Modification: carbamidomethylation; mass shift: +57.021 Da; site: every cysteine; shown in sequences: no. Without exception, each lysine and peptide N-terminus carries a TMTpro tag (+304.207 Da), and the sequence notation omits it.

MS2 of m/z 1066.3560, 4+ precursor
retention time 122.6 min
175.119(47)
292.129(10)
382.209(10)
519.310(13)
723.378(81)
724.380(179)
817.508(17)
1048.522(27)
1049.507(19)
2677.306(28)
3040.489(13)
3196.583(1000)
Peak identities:
b5: 817.51
First choice: VVSNLPAITMEEVAPVSVSDAALLAPEEIKEK (possible, 60%)

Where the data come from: The biological material was derived from Mus musculus. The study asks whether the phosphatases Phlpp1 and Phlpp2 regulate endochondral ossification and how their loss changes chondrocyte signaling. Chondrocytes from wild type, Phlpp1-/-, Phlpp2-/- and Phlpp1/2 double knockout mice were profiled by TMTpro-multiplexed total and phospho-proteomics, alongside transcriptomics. Peptides were produced with trypsin as the protease. Instrument used: Orbitrap Fusion Lumos.